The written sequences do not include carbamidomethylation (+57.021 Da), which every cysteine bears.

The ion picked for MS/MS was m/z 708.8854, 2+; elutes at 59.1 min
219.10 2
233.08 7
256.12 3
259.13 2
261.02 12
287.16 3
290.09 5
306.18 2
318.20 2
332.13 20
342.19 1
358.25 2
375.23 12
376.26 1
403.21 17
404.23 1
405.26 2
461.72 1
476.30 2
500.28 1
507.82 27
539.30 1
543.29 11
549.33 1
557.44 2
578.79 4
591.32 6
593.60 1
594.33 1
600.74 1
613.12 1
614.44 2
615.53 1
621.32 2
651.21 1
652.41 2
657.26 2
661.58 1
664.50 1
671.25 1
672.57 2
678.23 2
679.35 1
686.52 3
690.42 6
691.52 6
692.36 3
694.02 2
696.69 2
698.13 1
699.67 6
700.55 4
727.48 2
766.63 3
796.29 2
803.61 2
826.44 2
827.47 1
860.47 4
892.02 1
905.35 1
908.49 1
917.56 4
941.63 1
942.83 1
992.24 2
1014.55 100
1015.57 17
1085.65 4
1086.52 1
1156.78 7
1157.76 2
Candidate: LFAAPGGLVDAVMR [0.99]
Chemical formula: C64H105N17O17S | Intensity explained: 75% | Bond coverage: 8 of 13 | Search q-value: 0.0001
Peaks accounted for:
1014.55: y10
507.82: y10^2
332.13: b3
1015.57: y10 13C
403.21: b4
375.23: a4
261.02: b2
543.29: y11^2
1156.78: y12
233.08: a2
690.42: y6
591.32: y5
1085.65: y11
860.47: y8
578.79: y12^2
917.56: y9
1157.76: y12 13C
727.48: b8
803.61: y7
826.44: b9
1086.52: y11 13C
827.47: b9 13C
404.23: b4 13C

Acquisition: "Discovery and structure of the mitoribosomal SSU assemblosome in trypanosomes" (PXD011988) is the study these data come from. The sample was prepared from Trypanosoma brucei brucei TREU927. Sample details: strain: TREU927; material: affinity-purified mitoribosomal small subunit assembly intermediate. The protein sample was treated with trypsin for digestion. The peptides were measured on LTQ Orbitrap Elite. Low-resolution MS/MS; allow 0.5 m/z on fragment masses.